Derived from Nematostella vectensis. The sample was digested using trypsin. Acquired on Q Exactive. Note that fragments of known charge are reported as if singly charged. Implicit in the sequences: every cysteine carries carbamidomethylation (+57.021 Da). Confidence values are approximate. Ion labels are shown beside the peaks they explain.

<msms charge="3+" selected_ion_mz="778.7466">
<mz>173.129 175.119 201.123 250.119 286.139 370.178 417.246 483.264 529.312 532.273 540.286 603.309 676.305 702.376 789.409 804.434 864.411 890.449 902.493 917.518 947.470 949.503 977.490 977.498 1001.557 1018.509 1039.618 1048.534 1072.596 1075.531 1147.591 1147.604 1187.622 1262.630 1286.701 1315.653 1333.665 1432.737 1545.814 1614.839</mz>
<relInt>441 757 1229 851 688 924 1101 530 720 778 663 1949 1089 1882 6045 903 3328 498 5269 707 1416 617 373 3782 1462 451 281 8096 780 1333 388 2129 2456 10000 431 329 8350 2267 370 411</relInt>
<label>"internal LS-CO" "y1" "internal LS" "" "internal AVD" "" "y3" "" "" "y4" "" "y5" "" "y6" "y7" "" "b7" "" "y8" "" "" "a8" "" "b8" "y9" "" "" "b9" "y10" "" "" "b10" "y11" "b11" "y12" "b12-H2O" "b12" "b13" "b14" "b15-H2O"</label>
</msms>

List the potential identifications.
CHRPLAEIAVDAVLSVADLER
Confidence in the match: 0.99